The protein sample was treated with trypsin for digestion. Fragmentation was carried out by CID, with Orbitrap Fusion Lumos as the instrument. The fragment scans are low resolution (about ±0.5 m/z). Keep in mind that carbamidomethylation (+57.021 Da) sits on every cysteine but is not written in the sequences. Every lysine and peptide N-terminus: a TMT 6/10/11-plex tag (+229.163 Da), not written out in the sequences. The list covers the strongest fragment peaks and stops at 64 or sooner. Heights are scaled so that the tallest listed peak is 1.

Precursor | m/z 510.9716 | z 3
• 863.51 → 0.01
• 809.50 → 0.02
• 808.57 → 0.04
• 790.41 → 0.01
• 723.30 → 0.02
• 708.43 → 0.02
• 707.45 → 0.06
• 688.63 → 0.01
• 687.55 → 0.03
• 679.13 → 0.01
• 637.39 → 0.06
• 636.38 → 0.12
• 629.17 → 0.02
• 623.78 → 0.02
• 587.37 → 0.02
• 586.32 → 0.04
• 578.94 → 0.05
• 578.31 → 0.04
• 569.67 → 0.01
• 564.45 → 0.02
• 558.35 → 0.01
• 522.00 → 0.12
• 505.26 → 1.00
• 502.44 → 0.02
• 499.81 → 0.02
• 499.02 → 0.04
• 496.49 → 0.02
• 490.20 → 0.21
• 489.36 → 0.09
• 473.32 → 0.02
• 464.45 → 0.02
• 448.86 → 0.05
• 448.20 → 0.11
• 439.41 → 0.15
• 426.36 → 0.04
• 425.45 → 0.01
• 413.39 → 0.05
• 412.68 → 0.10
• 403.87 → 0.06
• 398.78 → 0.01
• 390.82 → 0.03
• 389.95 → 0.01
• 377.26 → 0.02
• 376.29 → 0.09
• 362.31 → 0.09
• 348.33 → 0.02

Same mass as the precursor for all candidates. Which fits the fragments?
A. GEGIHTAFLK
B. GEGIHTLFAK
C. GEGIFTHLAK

Pick A, GEGIHTAFLK. For the b and y ions, the match counts are 14 for A, 10 for B and 5 for C.

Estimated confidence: 99%
Matched peaks: 505.26 is prec-H2O+++; 439.41 is b7-H2O++; 522.00 is b8++; 636.38 is y3; 448.20 is b7++; 412.68 is b6++; 489.36 is y2; 376.29 is y1; 362.31 is b5++; 707.45 is y4; 637.39 is y3 13C; 403.87 is b6-H2O++; 586.32 is b4; 578.31 is b9++; 808.57 is y5; 708.43 is y4 13C; 587.37 is b4 13C; 377.26 is y1 13C; 809.50 is y5 13C